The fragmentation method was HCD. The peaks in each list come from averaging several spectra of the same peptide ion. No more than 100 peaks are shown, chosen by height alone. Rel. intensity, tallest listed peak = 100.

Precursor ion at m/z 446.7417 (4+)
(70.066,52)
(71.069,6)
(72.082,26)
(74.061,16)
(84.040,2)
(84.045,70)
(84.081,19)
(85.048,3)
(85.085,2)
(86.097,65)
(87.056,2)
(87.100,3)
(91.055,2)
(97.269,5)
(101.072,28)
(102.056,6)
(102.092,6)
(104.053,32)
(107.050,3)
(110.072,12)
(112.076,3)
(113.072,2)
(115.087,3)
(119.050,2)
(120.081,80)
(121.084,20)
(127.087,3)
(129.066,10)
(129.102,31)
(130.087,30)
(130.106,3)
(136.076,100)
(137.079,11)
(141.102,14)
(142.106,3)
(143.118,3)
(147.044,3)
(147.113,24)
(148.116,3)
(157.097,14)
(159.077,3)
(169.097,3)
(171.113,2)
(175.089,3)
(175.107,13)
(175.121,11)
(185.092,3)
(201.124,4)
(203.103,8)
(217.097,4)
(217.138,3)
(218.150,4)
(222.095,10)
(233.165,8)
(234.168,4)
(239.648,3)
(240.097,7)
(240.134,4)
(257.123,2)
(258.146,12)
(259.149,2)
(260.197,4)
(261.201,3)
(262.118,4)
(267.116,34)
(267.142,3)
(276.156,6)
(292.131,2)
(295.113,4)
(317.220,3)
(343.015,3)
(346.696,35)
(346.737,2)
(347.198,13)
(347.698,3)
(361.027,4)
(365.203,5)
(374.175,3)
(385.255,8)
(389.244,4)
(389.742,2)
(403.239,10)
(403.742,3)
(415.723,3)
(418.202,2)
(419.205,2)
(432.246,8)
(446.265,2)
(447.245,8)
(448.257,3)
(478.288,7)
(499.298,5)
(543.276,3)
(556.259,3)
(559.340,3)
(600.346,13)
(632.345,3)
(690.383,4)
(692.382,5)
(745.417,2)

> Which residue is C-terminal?
Lysine (K).

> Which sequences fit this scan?
ARHLVDLYQQQGVEK, near certain, 99%

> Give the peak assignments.
136.076 is imm. Y | 84.045 is imm. E-H2O | 86.097 is imm. L/I | 346.696 is b6++ | 129.102 is y1-H2O | 130.087 is y1-NH3 | 101.072 is imm. Q | 72.082 is imm. V | 147.113 is y1 | 84.081 is imm. K-NH3 | 74.061 is y1++ | 347.198 is b6++ 13C | 110.072 is imm. H | 258.146 is y2-H2O | 137.079 is imm. Y 13C | 403.239 is b7++ | 432.246 is y4 | 478.288 is b4 | 276.156 is y2 | 102.056 is imm. E | 365.203 is b3 | 692.382 is b6 | 559.340 is b5-H2O | 130.106 is y1-H2O 13C | 87.100 is imm. L/I 13C | 148.116 is y1 13C | 347.698 is b6++ 13C2 | 403.742 is b7++ 13C | 85.048 is imm. E-H2O 13C | 239.648 is b4++ | 543.276 is y5-NH3 | 259.149 is y2-H2O 13C | 85.085 is imm. K-NH3 13C

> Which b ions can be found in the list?
b3, b4, b6 and b7.